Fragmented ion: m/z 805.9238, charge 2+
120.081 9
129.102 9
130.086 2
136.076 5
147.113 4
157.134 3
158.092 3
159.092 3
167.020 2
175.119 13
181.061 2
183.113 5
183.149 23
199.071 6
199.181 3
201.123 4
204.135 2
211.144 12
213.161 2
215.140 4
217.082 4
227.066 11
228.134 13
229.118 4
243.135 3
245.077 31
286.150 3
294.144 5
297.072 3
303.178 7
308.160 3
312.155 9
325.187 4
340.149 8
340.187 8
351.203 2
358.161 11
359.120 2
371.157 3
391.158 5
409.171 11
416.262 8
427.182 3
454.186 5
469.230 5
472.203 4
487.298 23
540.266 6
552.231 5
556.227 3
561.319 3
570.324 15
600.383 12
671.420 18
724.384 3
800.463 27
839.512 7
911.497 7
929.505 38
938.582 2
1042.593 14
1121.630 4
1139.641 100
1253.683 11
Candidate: EDLNPIEEAIALQR [99%]
Mods: none
Formula: C69H115N19O25
Precursor mass error: +1.2 ppm
Intensity explained: 79%
Bonds covered: 12 of 13
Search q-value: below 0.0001
Fragment annotation: 175.12 y1; 303.18 y2; 416.26 y3; 487.30 y4; 600.38 y5; 671.42 y6; 800.46 y7; 929.51 y8; 1042.59 y9; 1139.64 y10; 570.32 y10^2+; 1253.68 y11; 245.08 b2; 358.16 b3; 472.20 b4; 158.09 y1-NH3; 286.15 y2-NH3; 911.50 y8-H2O; 1121.63 y10-H2O; 561.32 y10-H2O^2+; 227.07 b2-H2O; 340.15 b3-H2O; 552.23 b5-NH3; 217.08 a2; 183.15 internal-PI-CO; 201.12 internal-DL-CO; 211.14 internal-PI; 215.14 internal-IE-CO; 228.13 internal-LN; 229.12 internal-DL; 243.14 internal-IE; 325.19 internal-LNP; 340.19 internal-PIE; 469.23 internal-PIEE; 540.27 internal-PIEEA

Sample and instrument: Protein cleavage by trypsin. Instrument for these spectra: Q Exactive.